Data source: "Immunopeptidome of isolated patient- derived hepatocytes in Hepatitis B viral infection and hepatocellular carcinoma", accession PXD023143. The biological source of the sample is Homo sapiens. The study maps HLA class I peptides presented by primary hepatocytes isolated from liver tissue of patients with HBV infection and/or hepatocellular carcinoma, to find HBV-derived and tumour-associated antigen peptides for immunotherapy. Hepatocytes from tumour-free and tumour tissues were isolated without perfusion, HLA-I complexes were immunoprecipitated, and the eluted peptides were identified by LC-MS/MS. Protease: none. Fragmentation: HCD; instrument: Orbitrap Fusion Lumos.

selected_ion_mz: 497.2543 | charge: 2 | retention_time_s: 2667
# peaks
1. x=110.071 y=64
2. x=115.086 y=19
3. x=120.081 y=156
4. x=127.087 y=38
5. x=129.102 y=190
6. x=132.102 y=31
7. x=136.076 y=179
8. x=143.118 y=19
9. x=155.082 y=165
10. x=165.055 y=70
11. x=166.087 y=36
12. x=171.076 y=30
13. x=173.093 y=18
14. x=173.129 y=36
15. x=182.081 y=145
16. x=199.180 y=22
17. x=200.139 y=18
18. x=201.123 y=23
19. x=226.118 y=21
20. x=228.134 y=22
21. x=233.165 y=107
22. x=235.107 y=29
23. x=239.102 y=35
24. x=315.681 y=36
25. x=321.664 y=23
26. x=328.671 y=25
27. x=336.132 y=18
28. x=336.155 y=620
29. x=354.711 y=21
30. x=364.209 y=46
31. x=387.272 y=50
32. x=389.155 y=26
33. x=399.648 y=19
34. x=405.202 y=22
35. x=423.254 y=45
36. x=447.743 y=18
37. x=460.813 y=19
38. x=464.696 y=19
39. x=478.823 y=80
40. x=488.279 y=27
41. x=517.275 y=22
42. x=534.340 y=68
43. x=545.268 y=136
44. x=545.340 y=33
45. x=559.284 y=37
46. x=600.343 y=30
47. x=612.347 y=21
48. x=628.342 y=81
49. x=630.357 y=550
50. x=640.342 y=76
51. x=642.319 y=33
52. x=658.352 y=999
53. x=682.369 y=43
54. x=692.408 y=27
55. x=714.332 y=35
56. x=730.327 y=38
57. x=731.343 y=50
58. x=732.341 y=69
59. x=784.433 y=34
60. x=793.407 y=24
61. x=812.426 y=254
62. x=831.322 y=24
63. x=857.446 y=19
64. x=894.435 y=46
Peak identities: {"y1 +Y": 182.081, "y2 +G": 239.102, "y3 +P": 336.155, "y8": 894.435, "b5": 545.268, "b6 +L": 658.352, "b8 +PG": 812.426, "b6-H2O": 640.342, "a5": 517.275, "a6": 630.357, "a8": 784.433, "internal-PG-CO": 127.087, "internal-PG": 155.082, "internal-SL-CO": 173.129, "internal-SL": 201.123, "immonium Y": 136.076}
Likeliest peptide: VSRDSLPGY
Est. probability: 0.99
Molecular formula: C43H68N12O15
Matched intensity: 63%
Source protein: E3 ubiquitin-protein ligase DTX3L (DTX3L, Q8TDB6)
Residues: 619-627
Taxon: Homo sapiens